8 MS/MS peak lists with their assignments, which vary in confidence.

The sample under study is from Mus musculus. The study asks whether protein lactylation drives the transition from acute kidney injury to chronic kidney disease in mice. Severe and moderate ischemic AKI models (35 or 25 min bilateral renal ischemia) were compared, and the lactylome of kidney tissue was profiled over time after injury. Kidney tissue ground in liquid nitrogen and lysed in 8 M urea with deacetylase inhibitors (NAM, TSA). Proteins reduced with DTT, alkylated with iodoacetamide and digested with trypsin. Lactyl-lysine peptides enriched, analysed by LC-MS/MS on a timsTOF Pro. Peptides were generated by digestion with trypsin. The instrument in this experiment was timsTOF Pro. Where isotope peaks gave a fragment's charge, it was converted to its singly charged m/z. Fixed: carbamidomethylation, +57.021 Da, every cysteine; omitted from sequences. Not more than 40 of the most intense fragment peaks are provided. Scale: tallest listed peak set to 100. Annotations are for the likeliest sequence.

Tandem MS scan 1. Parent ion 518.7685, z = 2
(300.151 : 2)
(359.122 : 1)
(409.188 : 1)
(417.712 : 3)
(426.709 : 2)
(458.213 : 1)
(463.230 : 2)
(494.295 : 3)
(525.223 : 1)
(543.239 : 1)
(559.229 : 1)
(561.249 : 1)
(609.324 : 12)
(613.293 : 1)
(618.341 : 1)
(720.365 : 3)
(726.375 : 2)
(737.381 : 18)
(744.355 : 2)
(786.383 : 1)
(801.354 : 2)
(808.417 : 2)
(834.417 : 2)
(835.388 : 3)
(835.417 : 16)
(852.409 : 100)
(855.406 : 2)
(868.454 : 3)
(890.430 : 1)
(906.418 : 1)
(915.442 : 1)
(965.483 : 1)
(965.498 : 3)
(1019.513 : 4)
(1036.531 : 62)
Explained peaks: 852.409 y6, 1036.531 prec, 737.381 y5, 609.324 y4, 965.498 y7, 494.295 y3, 720.365 y5-NH3, 835.388 y6-NH3, 426.709 y6 2+, 300.151 b3, 890.430 b7, 525.223 b5-H2O, 543.239 b5, 359.122 int(DQD)
Interpretation: AIDQDK[Lactyl]FK (prob. 0.85); else AIDQDKFK[Lactyl] (prob. 0.05)
Calculated mass: 1035.5237 Da
Bonds covered: 6 of 7
Protein's organism: Mus musculus
Precursor neutral mass: 1035.522 Da

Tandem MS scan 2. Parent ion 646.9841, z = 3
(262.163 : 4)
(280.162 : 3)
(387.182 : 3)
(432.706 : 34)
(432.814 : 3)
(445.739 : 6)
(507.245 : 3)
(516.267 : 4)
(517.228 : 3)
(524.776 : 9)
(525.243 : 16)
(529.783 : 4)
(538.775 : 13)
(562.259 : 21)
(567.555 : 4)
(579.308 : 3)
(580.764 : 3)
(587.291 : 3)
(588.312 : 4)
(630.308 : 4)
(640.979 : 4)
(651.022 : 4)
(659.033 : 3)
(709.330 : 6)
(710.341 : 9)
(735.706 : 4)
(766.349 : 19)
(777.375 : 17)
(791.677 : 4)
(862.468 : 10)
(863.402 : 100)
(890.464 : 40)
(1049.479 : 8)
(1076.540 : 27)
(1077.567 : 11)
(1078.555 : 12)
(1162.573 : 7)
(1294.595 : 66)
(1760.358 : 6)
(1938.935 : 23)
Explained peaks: 863.402 y8, 890.464 b7, 1076.540 b8, 1938.935 prec, 562.259 y5, 766.349 y7, 777.375 b6, 525.243 y9 2+, 538.775 b8 2+, 862.468 a7, 1049.479 y9, 1162.573 y10, 709.330 y6, 445.739 b7 2+, 640.979 prec-H2O 3+, 630.308 b5
Interpretation: DKDGK[hydroxyisobutyryl]FLWPGFGENSR (prob. 0.30); else DK[hydroxyisobutyryl]DGKFLWPGFGENSR (prob. 0.10); else other (prob. 0.60)
Precursor neutral mass: 1937.930 Da

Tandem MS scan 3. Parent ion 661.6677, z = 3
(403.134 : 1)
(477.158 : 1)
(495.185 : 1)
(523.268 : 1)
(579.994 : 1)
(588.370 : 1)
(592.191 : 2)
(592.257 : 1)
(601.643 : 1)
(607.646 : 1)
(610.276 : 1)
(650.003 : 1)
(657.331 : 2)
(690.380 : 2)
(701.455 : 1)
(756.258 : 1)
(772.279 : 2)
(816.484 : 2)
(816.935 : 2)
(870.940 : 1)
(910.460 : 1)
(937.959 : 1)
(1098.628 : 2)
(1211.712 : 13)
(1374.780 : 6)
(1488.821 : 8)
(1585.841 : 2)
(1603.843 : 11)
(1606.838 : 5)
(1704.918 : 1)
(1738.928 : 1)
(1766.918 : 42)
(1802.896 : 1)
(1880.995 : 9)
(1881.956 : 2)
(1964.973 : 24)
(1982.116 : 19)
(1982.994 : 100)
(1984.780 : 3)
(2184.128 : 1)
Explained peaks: 1982.994 prec, 1766.918 y13, 1211.712 y9, 1603.843 y12, 1488.821 y11, 1374.780 y10, 772.279 b6, 1098.628 y8, 1585.841 y12-H2O, 1881.956 y14, 592.191 b5-NH3, 588.370 y4, 701.455 y5, 477.158 b4-H2O
Interpretation: TDYDNYIM[Oxidation]IHLINK[hydroxyisobutyryl]K (prob. 0.85); else other (prob. 0.15)
Calculated mass: 1981.9819 Da
Bonds covered: 9 of 14
Precursor neutral mass: 1981.981 Da

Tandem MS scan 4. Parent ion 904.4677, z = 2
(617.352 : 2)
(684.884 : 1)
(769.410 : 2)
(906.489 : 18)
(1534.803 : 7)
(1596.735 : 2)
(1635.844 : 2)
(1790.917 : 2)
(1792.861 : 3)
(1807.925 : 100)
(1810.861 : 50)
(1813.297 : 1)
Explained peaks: 1807.925 prec, 1534.803 y12, 1635.844 y13, 617.352 y4
Interpretation: TATPQQAQEVHEK[Lactyl]LR (prob. 0.30); else other (prob. 0.70)
Precursor neutral mass: 1806.921 Da

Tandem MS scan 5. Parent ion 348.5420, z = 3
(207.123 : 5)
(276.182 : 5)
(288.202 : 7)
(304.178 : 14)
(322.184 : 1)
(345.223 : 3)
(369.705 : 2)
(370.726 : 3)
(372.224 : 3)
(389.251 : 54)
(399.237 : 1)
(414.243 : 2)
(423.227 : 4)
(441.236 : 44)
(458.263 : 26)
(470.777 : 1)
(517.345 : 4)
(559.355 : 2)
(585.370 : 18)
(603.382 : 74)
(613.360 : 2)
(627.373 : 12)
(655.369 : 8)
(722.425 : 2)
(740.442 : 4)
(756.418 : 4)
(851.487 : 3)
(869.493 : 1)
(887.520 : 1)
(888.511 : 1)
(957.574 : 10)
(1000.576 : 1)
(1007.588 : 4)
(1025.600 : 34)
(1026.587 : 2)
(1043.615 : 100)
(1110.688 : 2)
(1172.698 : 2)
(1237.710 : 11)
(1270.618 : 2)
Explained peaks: 1043.615 prec, 603.382 y4, 389.251 y3, 441.236 b3, 585.370 y4-H2O, 304.178 b2, 627.373 a4, 655.369 b4, 288.202 y2, 276.182 a2, 756.418 b5, 740.442 y5, 423.227 b3-H2O, 370.726 y5 2+, 372.224 y3-NH3, 851.487 b6-H2O, 369.705 b5-H2O 2+, 722.425 y5-H2O, 887.520 y6, 869.493 b6
Interpretation: RFHK[hydroxyisobutyryl]TLR (prob. 0.90)
Calculated mass: 1042.6036 Da
Bonds covered: 6 of 6
Protein's organism: Mus musculus
Precursor neutral mass: 1042.604 Da

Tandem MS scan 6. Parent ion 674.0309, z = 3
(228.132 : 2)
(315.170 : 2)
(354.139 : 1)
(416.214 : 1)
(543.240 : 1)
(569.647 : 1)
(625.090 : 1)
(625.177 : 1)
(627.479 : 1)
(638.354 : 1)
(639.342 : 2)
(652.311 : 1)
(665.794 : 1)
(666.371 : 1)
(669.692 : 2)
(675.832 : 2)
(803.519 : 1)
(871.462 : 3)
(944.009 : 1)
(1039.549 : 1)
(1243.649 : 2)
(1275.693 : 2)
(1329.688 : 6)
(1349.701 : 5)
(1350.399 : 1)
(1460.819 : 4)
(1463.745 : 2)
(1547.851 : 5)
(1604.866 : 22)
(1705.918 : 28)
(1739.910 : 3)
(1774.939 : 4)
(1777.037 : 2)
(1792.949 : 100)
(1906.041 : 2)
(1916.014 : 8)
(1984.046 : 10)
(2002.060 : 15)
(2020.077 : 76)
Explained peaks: 1792.949 y16, 2020.077 prec, 1705.918 y15, 1604.866 y14, 1547.851 y13, 1774.939 y16-H2O, 1460.819 y12, 1906.041 y17, 315.170 b3, 1275.693 y10, 228.132 b2, 416.214 b4, 543.240 b6-NH3, 638.354 y10 2+, 1039.549 b10-NH3
Interpretation: NLSTGSGKPK[hydroxyisobutyryl]AIDQDKFK (prob. 0.30); else NLSTGSGKPKAIDQDK[hydroxyisobutyryl]FK (prob. 0.10); else other (prob. 0.60)
Precursor neutral mass: 2019.071 Da

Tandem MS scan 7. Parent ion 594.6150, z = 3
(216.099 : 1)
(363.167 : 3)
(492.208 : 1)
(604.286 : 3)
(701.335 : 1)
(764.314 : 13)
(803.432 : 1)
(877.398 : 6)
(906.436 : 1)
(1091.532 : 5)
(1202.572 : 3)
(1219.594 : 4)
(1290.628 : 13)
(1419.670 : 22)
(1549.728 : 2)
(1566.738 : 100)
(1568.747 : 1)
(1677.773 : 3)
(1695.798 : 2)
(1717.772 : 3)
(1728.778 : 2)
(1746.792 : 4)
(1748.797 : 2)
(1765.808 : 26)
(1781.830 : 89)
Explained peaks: 1566.738 y11, 1781.830 prec, 1419.670 y10, 764.314 y5, 1290.628 y9, 877.398 y6, 1091.532 y7, 1219.594 y8, 1677.773 y12-NH3, 604.286 y4, 363.167 b3, 1202.572 y8-NH3, 216.099 b2, 492.208 b4, 701.335 y10-H2O 2+
Interpretation: SQFEAQK[hydroxyisobutyryl]ICYEHR (prob. 0.90)
Calculated mass: 1780.8203 Da
Bonds covered: 8 of 12
Protein's organism: Mus musculus
Precursor neutral mass: 1780.823 Da

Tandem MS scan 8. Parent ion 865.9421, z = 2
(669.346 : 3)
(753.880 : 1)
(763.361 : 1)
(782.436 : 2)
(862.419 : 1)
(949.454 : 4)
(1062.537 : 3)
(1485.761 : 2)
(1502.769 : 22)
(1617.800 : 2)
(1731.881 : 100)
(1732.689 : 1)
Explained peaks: 1502.769 y12, 949.454 y8, 1062.537 y9, 669.346 b5, 782.436 b6, 1617.800 y13, 1485.761 y12-NH3, 763.361 y6, 862.419 y7
Interpretation: IDPEK[hydroxyisobutyryl]LSVNSHFMK (prob. 0.40); else other (prob. 0.60)
Precursor neutral mass: 1729.870 Da